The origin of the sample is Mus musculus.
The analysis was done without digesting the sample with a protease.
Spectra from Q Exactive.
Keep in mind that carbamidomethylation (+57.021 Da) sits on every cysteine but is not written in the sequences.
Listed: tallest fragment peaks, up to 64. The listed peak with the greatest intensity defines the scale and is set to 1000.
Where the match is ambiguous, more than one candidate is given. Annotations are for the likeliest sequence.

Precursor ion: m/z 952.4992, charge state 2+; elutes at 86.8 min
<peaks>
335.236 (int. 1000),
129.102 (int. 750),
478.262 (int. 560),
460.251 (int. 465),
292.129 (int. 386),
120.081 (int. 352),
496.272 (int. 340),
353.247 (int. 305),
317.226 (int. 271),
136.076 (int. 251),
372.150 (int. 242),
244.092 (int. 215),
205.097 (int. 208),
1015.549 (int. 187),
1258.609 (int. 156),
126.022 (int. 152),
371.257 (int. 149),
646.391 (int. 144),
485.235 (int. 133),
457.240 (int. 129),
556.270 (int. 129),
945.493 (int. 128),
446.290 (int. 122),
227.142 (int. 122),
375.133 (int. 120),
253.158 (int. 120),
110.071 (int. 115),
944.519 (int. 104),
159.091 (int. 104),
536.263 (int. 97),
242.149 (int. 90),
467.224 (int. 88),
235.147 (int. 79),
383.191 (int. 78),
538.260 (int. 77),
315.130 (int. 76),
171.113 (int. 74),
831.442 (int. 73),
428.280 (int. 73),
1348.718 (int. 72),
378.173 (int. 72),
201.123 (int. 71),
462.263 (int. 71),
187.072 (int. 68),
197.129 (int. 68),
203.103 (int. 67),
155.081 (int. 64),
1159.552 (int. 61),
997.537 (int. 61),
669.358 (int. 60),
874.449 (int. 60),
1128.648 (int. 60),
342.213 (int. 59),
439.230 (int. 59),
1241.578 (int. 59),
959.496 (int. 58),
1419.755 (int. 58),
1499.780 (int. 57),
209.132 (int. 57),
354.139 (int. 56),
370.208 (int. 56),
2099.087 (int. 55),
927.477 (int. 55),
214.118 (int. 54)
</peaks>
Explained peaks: 205.10 y1 +W; 292.13 y2 +S; 646.39 y5 +KLI; 1348.72 y11; 1419.76 y12 +A; 187.07 b2 +DA; 244.09 b3 +G; 315.13 b4 +A; 372.15 b5 +G; 485.24 b6 +I; 556.27 b7 +A; 669.36 b8 +L; 1258.61 b13; 1499.78 b15 +KL; 354.14 b5-18; 467.22 b6-18; 538.26 b7-18; 1241.58 b13-17; 457.24 a6; 242.15 AGI internal; 120.08 imm F; 159.09 imm W
Rank 1: DAGAGIALNDNFVKLISW
Match confidence: 0.99
Mods: none; Molecular formula: C87H134N22O26; Monoisotopic mass: 1902.9840 Da; Precursor mass error: -0.1 ppm; Explained intensity: 30%; Bond coverage: 11 of 17; Residues the ladder does not order: D1-A2, N9-V13, K14-L15